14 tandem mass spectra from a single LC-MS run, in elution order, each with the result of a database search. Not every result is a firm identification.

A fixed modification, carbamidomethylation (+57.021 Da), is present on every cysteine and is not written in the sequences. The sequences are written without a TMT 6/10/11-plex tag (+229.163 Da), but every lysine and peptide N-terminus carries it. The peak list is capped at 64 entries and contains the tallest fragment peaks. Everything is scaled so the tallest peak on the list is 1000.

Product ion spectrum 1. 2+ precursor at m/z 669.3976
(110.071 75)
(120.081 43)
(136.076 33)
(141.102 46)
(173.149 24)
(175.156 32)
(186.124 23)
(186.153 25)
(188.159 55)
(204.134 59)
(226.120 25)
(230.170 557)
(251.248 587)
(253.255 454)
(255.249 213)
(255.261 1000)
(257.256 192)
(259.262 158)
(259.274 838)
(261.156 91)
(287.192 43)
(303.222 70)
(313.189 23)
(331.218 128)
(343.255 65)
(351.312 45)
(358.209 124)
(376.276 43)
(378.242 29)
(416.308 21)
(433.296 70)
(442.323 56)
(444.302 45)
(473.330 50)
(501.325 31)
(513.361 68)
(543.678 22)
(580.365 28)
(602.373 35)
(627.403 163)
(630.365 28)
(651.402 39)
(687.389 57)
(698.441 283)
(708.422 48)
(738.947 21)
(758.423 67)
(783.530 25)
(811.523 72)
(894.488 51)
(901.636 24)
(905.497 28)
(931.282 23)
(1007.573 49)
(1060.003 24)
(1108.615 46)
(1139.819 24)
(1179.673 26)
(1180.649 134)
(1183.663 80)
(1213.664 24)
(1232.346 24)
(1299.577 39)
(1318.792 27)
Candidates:
* TLGEGAFGK [0.90]
PTMs: only the fixed ones; Protein: non-specific serine/threonine protein kinase (MGAL_10B009719, A0A8B6DTD9); Position in protein: 15-23; Protein's organism: Mytilus galloprovincialis
Interpreted peaks: 376.276 (y1) | 433.296 (y2) | 580.365 (y3) | 651.402 (y4) | 708.422 (y5) | 894.488 (y7) | 1007.573 (y8) | 331.218 (b1) | 444.302 (b2) | 501.325 (b3) | 630.365 (b4) | 687.389 (b5) | 758.423 (b6) | 905.497 (b7) | 303.222 (a1) | 416.308 (a2) | 473.330 (a3) | 602.373 (a4) | 120.081 (Imm-F) | 230.170 (whole tag)

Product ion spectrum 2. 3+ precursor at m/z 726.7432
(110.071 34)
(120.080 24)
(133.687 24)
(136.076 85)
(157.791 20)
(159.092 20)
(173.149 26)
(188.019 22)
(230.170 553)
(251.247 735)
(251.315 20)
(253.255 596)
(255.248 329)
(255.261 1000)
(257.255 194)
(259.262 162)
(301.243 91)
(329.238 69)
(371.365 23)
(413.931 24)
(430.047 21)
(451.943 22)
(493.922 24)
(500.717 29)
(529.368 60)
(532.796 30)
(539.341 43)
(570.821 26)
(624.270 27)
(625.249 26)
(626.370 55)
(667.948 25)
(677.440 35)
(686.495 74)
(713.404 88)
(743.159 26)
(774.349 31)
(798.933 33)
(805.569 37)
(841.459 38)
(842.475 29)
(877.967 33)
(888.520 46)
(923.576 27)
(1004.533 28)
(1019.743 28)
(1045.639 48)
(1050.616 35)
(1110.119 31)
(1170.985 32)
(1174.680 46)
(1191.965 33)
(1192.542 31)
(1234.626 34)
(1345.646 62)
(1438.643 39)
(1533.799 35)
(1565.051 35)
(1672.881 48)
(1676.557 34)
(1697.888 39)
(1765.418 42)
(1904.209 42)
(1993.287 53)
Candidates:
* VKFPDEYQSSKY [0.90]
PTMs: only the fixed ones; Protein: Signal peptidase complex subunit 3 (MGAL_10B076934, A0A8B6FDM2); Position in protein: 168-179; Protein's organism: Mytilus galloprovincialis
Interpreted peaks: 539.341 (y2) | 626.370 (y3) | 713.404 (y4) | 841.459 (y5) | 1004.533 (y6) | 1345.646 (y9) | 329.238 (b1) | 686.495 (b2) | 1045.639 (b5) | 1174.680 (b6) | 301.243 (a1) | 805.569 (a3) | 120.080 (Imm-F) | 136.076 (Imm-Y) | 230.170 (whole tag)

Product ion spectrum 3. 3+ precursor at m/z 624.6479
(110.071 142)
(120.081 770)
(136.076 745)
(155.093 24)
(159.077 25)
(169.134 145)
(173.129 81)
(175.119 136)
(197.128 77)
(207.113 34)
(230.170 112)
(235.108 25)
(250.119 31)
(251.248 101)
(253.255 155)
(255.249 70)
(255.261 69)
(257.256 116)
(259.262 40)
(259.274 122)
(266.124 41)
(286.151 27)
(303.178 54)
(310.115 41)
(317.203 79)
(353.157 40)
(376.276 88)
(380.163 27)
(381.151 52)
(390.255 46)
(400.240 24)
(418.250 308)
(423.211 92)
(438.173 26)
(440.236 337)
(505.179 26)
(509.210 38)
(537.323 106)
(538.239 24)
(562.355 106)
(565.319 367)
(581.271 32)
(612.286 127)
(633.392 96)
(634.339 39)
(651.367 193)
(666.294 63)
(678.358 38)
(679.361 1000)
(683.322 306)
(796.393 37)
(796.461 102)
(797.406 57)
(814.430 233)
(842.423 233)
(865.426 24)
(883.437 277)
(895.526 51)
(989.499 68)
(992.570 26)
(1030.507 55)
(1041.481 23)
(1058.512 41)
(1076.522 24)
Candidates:
* STFNYFSIAGDHQR [0.99]
PTMs: only the fixed ones
Interpreted peaks: 175.119 (y1) | 303.178 (y2) | 440.236 (y3) | 612.286 (y5) | 683.322 (y6) | 883.437 (y8) | 1030.507 (y9) | 317.203 (b1) | 418.250 (b2) | 565.319 (b3) | 679.361 (b4) | 842.423 (b5) | 989.499 (b6) | 1076.522 (b7) | 286.151 (y2-NH3) | 423.211 (y3-NH3) | 538.239 (y4-NH3) | 666.294 (y6-NH3) | 865.426 (y8-H2O) | 400.240 (b2-H2O) | 1058.512 (b7-H2O) | 390.255 (a2) | 537.323 (a3) | 651.367 (a4) | 814.430 (a5) | 207.113 (internal-FS-CO) | 235.108 (internal-FS) | 266.124 (internal-HQ) | 310.115 (internal-GDH) | 381.151 (internal-DHQ) | 438.173 (internal-GDHQ) | 110.071 (Imm-H) | 120.081 (Imm-F) | 136.076 (Imm-Y) | 230.170 (whole tag)

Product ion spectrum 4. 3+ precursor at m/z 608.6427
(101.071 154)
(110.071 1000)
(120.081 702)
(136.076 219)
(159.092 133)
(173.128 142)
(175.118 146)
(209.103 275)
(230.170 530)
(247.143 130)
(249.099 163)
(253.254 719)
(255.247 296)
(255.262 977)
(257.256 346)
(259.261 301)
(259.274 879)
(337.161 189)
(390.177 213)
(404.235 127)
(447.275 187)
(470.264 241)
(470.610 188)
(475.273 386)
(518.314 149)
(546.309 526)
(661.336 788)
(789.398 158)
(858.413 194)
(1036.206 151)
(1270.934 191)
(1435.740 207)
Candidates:
* SSAADQSLFVAQHAY [0.90]
PTMs: only the fixed ones; Protein: Fructose-bisphosphate aldolase (MGAL_10B028849, A0A8B6BVI8); Position in protein: 351-365; Protein's organism: Mytilus galloprovincialis
Interpreted peaks: 390.177 (y3) | 404.235 (b2) | 475.273 (b3) | 546.309 (b4) | 661.336 (b5) | 789.398 (b6) | 858.413 (b7-H2O) | 447.275 (a3) | 518.314 (a4) | 209.103 (internal-HA) | 247.143 (internal-FV) | 337.161 (internal-AQH) | 101.071 (Imm-Q) | 110.071 (Imm-H) | 120.081 (Imm-F) | 136.076 (Imm-Y) | 230.170 (whole tag)

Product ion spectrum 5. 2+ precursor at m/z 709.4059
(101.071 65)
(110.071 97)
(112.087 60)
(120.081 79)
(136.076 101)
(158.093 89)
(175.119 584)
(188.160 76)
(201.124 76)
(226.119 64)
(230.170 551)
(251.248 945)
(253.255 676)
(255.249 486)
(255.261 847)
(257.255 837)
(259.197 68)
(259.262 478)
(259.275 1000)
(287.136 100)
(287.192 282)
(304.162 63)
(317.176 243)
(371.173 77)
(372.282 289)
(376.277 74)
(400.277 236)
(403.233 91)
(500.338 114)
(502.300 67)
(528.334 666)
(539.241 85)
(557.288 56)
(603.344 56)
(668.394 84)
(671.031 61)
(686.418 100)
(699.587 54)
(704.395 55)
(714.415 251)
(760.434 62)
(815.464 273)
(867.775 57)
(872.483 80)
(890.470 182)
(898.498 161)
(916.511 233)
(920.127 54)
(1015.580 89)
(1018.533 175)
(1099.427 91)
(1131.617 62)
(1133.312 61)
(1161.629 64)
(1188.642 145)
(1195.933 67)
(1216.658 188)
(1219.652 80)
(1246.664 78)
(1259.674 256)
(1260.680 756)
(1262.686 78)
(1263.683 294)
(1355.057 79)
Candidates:
* GLQWTTVVER [0.99]
PTMs: only the fixed ones; Protein: RAC serine/threonine-protein kinase (MGAL_10B008663, A0A8B6CMV6); Position in protein: 79-88; Protein's organism: Mytilus galloprovincialis
Interpreted peaks: 175.119 (y1) | 304.162 (y2) | 403.233 (y3) | 502.300 (y4) | 603.344 (y5) | 704.395 (y6) | 890.470 (y7) | 1018.533 (y8) | 1131.617 (y9) | 287.192 (b1) | 400.277 (b2) | 528.334 (b3) | 714.415 (b4) | 815.464 (b5) | 916.511 (b6) | 1015.580 (b7) | 158.093 (y1-NH3) | 287.136 (y2-NH3) | 898.498 (b6-H2O) | 259.197 (a1) | 372.282 (a2) | 500.338 (a3) | 686.418 (a4) | 101.071 (Imm-Q) | 112.087 (Imm-R-NH3) | 230.170 (whole tag)

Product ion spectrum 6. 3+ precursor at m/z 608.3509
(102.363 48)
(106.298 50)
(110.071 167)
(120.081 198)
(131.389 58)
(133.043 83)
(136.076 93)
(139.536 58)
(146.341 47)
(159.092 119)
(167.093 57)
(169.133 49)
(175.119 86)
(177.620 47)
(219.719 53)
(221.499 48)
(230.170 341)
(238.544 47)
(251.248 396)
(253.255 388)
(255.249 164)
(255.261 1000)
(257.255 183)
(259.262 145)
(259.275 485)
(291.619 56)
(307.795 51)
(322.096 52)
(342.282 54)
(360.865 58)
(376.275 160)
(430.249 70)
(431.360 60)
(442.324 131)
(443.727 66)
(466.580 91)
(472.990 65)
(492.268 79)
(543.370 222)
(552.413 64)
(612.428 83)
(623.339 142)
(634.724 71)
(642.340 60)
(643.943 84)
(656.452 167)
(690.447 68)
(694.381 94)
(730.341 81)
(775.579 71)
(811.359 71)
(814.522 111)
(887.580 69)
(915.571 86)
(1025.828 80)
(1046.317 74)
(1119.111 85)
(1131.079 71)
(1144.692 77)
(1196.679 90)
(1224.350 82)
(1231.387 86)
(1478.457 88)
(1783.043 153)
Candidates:
* VITITGTVDACSK [0.90]
PTMs: only the fixed ones; Protein: Insulin-like growth factor 2 mRNA-binding protein 1 (MGAL_10B074132, A0A8B6DGX5); Position in protein: 326-338; Protein's organism: Mytilus galloprovincialis
Interpreted peaks: 376.275 (y1) | 623.339 (y3) | 694.381 (y4) | 442.324 (b2) | 543.370 (b3) | 656.452 (b4) | 814.522 (b6) | 915.571 (b7) | 887.580 (a7) | 133.043 (Imm-C(cam)) | 230.170 (whole tag)

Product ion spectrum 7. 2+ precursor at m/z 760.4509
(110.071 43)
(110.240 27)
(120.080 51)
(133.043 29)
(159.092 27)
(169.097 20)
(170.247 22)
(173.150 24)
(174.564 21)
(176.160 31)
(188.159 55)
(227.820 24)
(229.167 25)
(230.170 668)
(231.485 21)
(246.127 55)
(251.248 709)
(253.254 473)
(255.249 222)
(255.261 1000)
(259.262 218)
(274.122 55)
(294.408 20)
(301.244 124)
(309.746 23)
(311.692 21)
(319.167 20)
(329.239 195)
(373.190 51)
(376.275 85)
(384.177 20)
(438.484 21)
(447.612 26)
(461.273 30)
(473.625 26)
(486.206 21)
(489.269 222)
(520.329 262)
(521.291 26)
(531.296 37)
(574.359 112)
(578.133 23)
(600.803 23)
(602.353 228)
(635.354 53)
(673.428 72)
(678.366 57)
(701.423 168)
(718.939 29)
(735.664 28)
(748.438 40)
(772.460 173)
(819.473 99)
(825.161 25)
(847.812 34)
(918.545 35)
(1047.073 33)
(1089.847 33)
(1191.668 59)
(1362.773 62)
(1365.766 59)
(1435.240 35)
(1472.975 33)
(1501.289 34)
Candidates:
* VCLVAIDGSK [0.99]
PTMs: only the fixed ones; Protein: UspA domain-containing protein (MGAL_10B078756, A0A8B6DM95); Position in protein: 11-20; Protein's organism: Mytilus galloprovincialis
Interpreted peaks: 376.275 (y1) | 520.329 (y3) | 635.354 (y4) | 748.438 (y5) | 819.473 (y6) | 918.545 (y7) | 1191.668 (y9) | 329.239 (b1) | 489.269 (b2) | 602.353 (b3) | 701.423 (b4) | 772.460 (b5) | 301.244 (a1) | 461.273 (a2) | 574.359 (a3) | 673.428 (a4) | 373.190 (internal-CLV) | 133.043 (Imm-C(cam)) | 230.170 (whole tag)

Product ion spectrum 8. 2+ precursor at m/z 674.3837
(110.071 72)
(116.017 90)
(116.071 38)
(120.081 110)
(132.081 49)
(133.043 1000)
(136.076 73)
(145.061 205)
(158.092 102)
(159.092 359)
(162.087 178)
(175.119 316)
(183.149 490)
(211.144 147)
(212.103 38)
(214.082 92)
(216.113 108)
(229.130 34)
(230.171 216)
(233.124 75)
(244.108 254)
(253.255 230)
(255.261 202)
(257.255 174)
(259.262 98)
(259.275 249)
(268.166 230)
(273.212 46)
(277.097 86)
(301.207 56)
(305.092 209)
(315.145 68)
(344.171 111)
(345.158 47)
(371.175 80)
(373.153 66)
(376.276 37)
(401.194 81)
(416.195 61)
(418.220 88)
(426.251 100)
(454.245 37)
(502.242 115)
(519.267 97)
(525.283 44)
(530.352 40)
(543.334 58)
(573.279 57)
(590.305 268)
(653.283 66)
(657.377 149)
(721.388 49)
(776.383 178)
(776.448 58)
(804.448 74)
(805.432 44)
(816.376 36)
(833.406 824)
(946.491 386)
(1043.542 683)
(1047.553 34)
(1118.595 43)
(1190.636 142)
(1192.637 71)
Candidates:
* ALENFIANAR [0.90]
PTMs: only the fixed ones; Protein: Glycogen debranching enzyme (MGAL_10B033162, A0A8B6DTR6); Position in protein: 409-418; Protein's organism: Mytilus galloprovincialis
Interpreted peaks: 175.119 (y1) | 805.432 (y7) | 1047.553 (y9) | 301.207 (b1) | 543.334 (b3) | 657.377 (b4) | 804.448 (b5) | 158.092 (y1-NH3) | 229.130 (y2-NH3) | 273.212 (a1) | 776.448 (a5) | 120.081 (Imm-F) | 230.171 (whole tag)

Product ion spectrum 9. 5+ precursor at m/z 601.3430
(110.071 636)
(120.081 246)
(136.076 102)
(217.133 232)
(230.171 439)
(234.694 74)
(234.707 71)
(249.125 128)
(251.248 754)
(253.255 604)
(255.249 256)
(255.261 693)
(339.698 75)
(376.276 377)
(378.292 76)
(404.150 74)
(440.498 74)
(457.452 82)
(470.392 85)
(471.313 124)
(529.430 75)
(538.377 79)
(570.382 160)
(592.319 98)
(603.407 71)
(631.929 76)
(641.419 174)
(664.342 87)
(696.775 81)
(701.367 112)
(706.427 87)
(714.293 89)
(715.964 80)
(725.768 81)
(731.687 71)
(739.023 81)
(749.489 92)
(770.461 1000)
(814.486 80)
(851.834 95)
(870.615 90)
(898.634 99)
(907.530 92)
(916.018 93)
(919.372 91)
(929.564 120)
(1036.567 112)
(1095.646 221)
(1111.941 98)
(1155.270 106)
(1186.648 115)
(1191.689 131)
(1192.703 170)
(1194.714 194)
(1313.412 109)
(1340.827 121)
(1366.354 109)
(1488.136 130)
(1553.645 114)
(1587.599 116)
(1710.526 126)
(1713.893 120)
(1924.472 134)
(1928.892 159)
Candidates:
* QIVAEHEFEAGTLPFEELKK [0.90]
PTMs: only the fixed ones
Interpreted peaks: 376.276 (y1) | 471.313 (b2) | 570.382 (b3) | 641.419 (b4) | 770.461 (b5) | 1036.567 (b7) | 592.319 (b8++) | 110.071 (Imm-H) | 120.081 (Imm-F) | 230.171 (whole tag)

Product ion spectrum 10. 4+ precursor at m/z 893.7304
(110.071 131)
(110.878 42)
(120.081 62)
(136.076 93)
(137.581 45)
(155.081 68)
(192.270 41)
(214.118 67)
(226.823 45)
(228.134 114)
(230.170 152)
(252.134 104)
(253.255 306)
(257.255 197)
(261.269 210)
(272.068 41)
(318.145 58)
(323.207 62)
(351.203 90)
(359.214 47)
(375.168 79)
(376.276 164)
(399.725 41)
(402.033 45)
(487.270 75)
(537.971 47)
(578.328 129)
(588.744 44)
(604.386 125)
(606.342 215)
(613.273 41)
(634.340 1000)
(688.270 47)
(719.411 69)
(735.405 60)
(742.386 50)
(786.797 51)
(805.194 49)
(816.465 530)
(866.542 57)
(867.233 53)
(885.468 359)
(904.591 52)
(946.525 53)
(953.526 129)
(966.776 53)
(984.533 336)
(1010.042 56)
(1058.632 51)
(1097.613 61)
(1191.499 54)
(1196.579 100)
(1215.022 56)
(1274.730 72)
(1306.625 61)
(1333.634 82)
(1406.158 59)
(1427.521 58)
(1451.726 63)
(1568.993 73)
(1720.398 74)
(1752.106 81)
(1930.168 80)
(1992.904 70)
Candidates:
* EAGFPPGVLNVIPGYGPTAGSAISHHPDIDK [0.90]
PTMs: only the fixed ones
Interpreted peaks: 376.276 (y1) | 604.386 (y3) | 719.411 (y4) | 816.465 (y5) | 953.526 (y6) | 359.214 (b1) | 487.270 (b3) | 634.340 (b4) | 885.468 (b7) | 984.533 (b8) | 1097.613 (b9) | 351.203 (y4-H2O++) | 606.342 (a4) | 155.081 (internal-PG) | 214.118 (internal-NV) | 228.134 (internal-LN) | 252.134 (internal-PPG) | 318.145 (internal-PGY) | 375.168 (internal-PGYG) | 578.328 (internal-PPGVLN) | 110.071 (Imm-H) | 120.081 (Imm-F) | 136.076 (Imm-Y) | 230.170 (whole tag)

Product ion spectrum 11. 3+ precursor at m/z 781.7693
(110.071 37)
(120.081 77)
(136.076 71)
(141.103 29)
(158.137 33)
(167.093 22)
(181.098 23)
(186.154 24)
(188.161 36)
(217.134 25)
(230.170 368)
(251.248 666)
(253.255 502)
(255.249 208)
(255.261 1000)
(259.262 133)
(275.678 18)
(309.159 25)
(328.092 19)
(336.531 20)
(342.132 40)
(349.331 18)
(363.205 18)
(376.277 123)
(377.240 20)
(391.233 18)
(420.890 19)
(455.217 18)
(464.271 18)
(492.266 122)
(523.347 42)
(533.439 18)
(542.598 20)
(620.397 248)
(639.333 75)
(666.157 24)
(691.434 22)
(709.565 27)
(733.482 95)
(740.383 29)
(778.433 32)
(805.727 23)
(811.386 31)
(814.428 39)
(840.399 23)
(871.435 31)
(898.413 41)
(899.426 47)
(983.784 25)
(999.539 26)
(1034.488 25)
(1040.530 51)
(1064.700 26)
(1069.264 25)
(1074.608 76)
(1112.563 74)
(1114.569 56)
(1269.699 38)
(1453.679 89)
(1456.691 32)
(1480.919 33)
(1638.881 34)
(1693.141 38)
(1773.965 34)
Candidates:
* FDFTGKDPEDLPFK [0.99]
PTMs: only the fixed ones; Protein: Proto-oncogene C-crk (MGAL_10B014423, A0A8B6EKI7); Position in protein: 115-128; Protein's organism: Mytilus galloprovincialis
Interpreted peaks: 376.277 (y1) | 523.347 (y2) | 620.397 (y3) | 733.482 (y4) | 1074.608 (y7) | 377.240 (b1) | 492.266 (b2) | 639.333 (b3) | 740.383 (b4) | 1269.699 (b7) | 464.271 (a2) | 120.081 (Imm-F) | 230.170 (whole tag)

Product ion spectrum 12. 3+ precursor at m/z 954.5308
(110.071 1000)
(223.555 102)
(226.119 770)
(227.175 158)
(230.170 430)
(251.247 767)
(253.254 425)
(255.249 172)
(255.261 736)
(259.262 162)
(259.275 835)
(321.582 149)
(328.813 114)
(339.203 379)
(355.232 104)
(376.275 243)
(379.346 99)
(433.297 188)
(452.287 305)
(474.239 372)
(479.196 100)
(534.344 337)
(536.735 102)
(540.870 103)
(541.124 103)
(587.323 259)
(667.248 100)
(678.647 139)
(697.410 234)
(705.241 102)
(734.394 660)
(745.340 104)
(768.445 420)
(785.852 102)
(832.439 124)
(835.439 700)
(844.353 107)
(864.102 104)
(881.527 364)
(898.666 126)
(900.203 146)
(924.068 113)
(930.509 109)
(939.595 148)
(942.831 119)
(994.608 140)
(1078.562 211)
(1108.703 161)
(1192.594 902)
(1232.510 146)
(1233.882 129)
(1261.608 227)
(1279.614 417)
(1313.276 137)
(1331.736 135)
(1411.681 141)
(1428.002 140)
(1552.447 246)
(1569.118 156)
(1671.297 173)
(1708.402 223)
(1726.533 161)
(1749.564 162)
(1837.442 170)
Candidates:
* DELFTIEDSHPQIILIAYTGK [0.99]
PTMs: only the fixed ones
Interpreted peaks: 376.275 (y1) | 433.297 (y2) | 534.344 (y3) | 697.410 (y4) | 768.445 (y5) | 881.527 (y6) | 994.608 (y7) | 474.239 (b2) | 587.323 (b3) | 734.394 (b4) | 835.439 (b5) | 1192.594 (b8) | 1279.614 (b9) | 930.509 (b6-H2O) | 1261.608 (b9-H2O) | 339.203 (internal-PQI) | 355.232 (internal-QII) | 452.287 (internal-PQII) | 110.071 (Imm-H) | 230.170 (whole tag)

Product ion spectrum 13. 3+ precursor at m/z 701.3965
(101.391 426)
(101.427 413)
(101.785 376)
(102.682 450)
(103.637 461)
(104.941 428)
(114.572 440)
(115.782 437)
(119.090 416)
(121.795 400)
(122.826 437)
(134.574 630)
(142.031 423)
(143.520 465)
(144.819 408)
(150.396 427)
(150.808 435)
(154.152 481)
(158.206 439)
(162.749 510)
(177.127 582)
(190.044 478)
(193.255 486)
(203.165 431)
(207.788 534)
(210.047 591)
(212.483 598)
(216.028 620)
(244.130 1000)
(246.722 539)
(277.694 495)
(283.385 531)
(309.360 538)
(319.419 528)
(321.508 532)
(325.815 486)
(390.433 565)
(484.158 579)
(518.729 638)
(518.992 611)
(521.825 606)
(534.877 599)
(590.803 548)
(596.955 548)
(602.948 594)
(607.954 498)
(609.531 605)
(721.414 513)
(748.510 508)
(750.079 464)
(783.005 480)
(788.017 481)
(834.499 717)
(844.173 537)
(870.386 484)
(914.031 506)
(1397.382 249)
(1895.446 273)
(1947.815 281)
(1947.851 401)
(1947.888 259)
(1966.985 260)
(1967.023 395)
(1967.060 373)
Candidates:
* NITYLPSGQQTLLSLPQ [0.60]
Interpreted peaks: 244.130 (y2) | 721.414 (b4) | 834.499 (b5)

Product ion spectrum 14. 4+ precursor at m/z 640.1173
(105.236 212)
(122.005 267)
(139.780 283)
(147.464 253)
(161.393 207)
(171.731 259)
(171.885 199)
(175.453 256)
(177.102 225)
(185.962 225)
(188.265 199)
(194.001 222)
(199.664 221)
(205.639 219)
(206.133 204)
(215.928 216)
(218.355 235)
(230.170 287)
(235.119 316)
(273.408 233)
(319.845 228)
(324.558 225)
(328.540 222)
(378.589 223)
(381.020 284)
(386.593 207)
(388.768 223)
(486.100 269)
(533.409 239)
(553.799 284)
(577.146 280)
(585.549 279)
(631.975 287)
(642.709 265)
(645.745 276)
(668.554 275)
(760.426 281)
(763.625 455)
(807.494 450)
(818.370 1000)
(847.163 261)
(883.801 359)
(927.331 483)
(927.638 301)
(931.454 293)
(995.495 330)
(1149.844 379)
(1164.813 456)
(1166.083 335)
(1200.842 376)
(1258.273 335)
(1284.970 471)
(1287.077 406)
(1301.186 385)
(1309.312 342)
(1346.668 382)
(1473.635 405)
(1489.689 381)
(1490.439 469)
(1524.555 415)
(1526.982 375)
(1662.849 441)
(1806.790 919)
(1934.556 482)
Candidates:
* ASEDADILIFVLPHQFVGK [0.60]
Interpreted peaks: 807.494 (y5) | 642.709 (y15+++) | 818.370 (b6) | 931.454 (b7) | 230.170 (whole tag)

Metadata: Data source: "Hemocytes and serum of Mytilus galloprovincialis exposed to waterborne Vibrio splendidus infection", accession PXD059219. Sample from Mytilus galloprovincialis. Sample conditions: run type: fraction series; material: hemocytes; tmt mix: 5 control and 5 Vibrio splendidus infected pools; fraction: high pH fraction 6. Digestion of the proteins employed trypsin. Spectrometer: LTQ Orbitrap Elite.